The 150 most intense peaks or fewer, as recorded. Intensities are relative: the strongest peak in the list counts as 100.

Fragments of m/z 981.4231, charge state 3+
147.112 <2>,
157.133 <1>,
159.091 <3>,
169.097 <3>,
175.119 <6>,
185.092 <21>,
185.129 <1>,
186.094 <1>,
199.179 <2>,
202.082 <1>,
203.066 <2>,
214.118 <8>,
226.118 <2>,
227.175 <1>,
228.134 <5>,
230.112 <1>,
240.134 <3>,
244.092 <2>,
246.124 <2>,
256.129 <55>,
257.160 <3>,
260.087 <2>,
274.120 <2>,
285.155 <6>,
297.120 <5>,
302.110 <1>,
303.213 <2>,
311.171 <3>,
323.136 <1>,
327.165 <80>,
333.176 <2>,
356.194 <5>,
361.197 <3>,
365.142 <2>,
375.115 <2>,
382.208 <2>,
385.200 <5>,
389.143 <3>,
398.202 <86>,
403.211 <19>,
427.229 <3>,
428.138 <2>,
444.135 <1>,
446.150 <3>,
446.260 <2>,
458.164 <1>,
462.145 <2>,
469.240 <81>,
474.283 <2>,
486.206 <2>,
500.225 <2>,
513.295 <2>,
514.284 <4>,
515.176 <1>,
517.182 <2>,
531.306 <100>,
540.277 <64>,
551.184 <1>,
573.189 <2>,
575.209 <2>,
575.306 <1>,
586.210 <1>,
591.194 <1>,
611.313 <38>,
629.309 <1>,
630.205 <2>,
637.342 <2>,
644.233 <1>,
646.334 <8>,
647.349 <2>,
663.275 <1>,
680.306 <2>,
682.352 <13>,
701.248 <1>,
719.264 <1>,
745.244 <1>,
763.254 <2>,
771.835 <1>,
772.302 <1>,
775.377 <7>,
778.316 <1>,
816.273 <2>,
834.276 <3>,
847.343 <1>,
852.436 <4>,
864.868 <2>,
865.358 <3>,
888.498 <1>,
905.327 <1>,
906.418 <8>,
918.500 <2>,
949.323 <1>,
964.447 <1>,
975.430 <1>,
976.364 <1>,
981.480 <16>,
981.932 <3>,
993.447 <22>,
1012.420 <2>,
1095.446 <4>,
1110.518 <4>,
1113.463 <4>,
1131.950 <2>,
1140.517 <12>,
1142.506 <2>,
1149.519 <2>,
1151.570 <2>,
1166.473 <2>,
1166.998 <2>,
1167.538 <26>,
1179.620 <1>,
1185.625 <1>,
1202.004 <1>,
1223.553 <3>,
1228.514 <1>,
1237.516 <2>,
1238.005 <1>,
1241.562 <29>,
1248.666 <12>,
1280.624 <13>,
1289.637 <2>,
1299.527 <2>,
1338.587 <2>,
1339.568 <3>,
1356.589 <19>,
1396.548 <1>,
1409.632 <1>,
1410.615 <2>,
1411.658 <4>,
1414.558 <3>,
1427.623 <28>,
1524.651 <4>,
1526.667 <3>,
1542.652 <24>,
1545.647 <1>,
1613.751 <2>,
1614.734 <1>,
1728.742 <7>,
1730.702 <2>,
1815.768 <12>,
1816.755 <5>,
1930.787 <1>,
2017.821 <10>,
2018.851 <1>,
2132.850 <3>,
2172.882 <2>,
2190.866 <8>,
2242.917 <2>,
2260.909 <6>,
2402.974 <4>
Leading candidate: (+42.01)-AAAAAAAAAAGDSDSWDADTFSMEDPMRK
Match probability: 0.99
Also possible: none
Mods: acetylation on the N-terminus
Elemental formula: C122H184N34O47S2
Precursor error: -0.7 ppm
Bonds covered: 26 of 28
Species: Cricetulus griseus
Fragment annotation:
147.112,y1
159.091,imm W
185.092,b2
186.094,b2 M+1
203.066,DS internal
214.118,AAA internal
228.134,a3
244.092,AGD internal
246.124,SW-CO internal
256.129,b3
260.087,GDS internal
274.120,SW internal
285.155,AAAA internal
302.110,WD internal
303.213,y2
327.165,b4
375.115,GDSD internal
385.200,PMR internal
389.143,DSW internal
398.202,b5
469.240,b6
500.225,DPMR internal
513.295,y4-H2O
514.284,y4-NH3
531.306,y4
540.277,b7
611.313,b8
629.309,y5-NH3
646.334,y5
682.352,b9
771.835,y13^2
775.377,y6
864.868,y14^2
906.418,y7
993.447,y8
1095.446,y19^2
1140.517,y9
1166.473,y21^2
1202.004,y22^2
1223.553,y10-H2O
1228.514,y23-H2O^2
1237.516,y23^2
1241.562,y10
1338.587,y11-H2O
1339.568,y11-NH3
1356.589,y11
1427.623,y12
1524.651,y13-H2O
1542.652,y13
1728.742,y14
1815.768,y15
1930.787,y16
2017.821,y17
2132.850,y18
2260.909,y20
2402.974,y22

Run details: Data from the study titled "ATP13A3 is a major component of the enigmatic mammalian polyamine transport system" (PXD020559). The sample was obtained from Cricetulus griseus. Conditions of this sample: strain: CHO cells; material: cells; extract: membrane fraction. Digested with trypsin. What were the spectra measured on? Q Exactive HF. Fragment m/z values are singly charged equivalents where a charge could be assigned, and as recorded otherwise.